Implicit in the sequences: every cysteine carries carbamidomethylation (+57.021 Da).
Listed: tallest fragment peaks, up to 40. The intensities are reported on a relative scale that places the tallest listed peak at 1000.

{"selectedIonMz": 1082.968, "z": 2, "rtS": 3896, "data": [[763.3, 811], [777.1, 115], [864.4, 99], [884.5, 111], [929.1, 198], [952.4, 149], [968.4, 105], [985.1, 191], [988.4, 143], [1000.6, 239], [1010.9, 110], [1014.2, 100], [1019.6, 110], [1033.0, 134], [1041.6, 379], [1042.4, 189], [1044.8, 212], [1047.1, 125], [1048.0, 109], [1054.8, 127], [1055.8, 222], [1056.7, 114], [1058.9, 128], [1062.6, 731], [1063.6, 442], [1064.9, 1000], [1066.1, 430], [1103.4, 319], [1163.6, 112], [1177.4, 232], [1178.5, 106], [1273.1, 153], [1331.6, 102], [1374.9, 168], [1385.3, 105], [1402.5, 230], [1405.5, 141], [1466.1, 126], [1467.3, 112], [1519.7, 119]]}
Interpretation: N[Deamidated]GDGTSLNDLDPTTPDNFDR - 0.75
Observed mass: 2163.921 Da
Peak assignments: 763.3 [y(6)+], 1062.6 [y(9)+], 1063.6 [y(9)+ iso1], 1103.4 [b(11)+], 1177.4 [y(10)+], 1402.5 [b(14)+], 988.4 [b(10)+], 1405.5 [y(12)+], 1519.7 [y(13)+], 1178.5 [y(10)+ iso1], 864.4 [y(7)+]

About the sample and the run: The protease used was trypsin. Fragmentation method: CID. Expect fragment mass errors of up to 0.5 m/z.